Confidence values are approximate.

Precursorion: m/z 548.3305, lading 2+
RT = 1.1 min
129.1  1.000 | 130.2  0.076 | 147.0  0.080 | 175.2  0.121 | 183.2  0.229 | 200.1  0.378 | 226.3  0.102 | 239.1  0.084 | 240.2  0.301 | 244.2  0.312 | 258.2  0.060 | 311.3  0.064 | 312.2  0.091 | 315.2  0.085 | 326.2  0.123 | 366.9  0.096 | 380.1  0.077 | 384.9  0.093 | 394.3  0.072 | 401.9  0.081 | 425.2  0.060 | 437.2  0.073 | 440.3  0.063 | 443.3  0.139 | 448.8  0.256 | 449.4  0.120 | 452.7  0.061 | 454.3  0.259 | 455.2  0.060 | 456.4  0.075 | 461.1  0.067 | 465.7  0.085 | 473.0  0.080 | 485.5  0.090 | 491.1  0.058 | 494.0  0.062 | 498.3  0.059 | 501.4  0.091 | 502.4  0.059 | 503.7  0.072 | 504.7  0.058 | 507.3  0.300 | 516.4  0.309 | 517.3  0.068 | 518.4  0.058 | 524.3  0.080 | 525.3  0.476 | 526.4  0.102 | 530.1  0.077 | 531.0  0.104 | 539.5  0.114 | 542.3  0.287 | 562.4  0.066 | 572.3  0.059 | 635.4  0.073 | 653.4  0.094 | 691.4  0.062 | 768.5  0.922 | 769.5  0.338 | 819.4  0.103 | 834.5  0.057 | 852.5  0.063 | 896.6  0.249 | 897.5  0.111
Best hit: AQKPVEKAPK
Match confidence: 99%
Mods: none | Formula: C49H86N14O14 | Calculated mass: 1094.6448 Da | Mass error: +1.5 ppm | Share of listed intensity explained: 54% | Cleavages seen: 7 of 9
Interpreted peaks:
y1	147.0
y2	244.2
y3	315.2
y4	443.3
y5	572.3
y7	768.5
y7^2	384.9
y8	896.6
y8^2	448.8
b2	200.1
b5	524.3
b6	653.4
b8	852.5
y1-H2O	129.1
y2-H2O	226.3
b2-NH3	183.2
b3-NH3	311.3
b5-NH3	507.3
b6-H2O	635.4
b8-H2O	834.5
precursor-H2O^2	539.5
y7+i	769.5
y8+i	897.5

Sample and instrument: Origin (species): Escherichia coli. Protease: trypsin. Run on Orbitrap Fusion Lumos, fragmented with HCD. Expect fragment mass errors of up to 0.5 m/z.